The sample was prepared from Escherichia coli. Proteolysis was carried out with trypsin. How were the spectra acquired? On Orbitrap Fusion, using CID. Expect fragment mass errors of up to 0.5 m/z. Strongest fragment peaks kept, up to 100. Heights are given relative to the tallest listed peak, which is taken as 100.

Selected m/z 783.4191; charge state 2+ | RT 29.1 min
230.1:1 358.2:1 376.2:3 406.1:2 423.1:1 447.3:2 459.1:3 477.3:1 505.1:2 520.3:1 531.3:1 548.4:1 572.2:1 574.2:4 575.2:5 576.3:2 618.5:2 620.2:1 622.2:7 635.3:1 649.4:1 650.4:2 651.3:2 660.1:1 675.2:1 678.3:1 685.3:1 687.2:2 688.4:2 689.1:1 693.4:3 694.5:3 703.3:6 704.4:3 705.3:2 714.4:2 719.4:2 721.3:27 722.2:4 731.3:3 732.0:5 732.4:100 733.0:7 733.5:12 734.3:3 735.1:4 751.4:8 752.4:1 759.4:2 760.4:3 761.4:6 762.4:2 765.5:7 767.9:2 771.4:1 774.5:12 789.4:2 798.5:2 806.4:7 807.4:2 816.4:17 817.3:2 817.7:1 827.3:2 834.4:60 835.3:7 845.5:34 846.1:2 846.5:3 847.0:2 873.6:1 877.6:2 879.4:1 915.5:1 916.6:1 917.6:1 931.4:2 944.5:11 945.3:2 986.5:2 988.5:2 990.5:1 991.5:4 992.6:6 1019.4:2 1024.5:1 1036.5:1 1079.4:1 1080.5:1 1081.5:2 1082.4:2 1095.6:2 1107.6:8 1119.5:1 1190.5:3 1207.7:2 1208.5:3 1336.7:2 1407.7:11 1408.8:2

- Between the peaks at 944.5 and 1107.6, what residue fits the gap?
  Subtraction gives 163.1, which matches the residue mass of tyrosine (Y) (163.1).

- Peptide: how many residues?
  Residues: 12.

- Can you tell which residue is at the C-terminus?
  Lysine (K)

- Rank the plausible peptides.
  {"TDLEYVLPDGSK[+229.1629]": "99%"}

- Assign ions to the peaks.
  376.2 → y1
459.1 → b4
622.2 → b5
693.4 → a6
703.3 → b6-H2O
704.4 → b6-H2O isotope
714.4 → y5-H2O
721.3 → b6
722.2 → b6 isotope
732.4 → y5
733.0 → y11^2
774.5 → precursor-H2O^2
806.4 → a7
816.4 → b7-H2O
817.3 → b7-H2O isotope
834.4 → b7
835.3 → b7 isotope
845.5 → y6
944.5 → y7
945.3 → y7 isotope
1107.6 → y8
1190.5 → b11

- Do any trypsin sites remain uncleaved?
  Missed cleavages: none.

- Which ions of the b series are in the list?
  b4, b5, b6, b7 and b11.

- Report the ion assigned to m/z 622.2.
  Assignment for m/z 622.2: b5, i.e. the first 5 residues (TDLEY), charge 1+.